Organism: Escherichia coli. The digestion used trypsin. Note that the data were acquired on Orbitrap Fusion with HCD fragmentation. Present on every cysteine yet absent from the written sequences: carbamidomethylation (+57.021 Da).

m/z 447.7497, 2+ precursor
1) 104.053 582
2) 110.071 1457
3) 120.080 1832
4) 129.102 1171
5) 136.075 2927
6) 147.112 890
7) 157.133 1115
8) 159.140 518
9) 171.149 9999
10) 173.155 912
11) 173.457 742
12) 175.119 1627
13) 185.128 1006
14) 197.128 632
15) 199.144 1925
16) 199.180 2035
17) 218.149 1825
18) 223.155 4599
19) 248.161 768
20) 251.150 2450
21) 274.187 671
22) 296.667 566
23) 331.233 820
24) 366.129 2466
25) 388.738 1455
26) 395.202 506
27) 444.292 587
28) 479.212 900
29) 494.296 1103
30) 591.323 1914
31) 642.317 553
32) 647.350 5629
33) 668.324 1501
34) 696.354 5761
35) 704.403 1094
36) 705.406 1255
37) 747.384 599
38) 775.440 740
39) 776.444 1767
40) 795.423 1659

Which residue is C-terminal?
Lysine, K.

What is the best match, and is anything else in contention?
VVSDYLAK, probability 99%

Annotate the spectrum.
  147.11 y1
  218.15 y2
  331.23 y3
  494.30 y4
  696.35 y6
  795.42 y7
  199.14 b2
  129.10 y1-H2O
  171.15 a2
  157.13 int. LA-CO
  185.13 int. LA
  366.13 int. SDY
  479.21 int. SDYL
  136.08 imm Y

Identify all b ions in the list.
b2.

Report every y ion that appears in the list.
y1, y2, y3, y4, y6 and y7.

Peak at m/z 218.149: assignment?
The signal at m/z 218.149 is annotated y2: the last 2 residues (AK), charge 1+.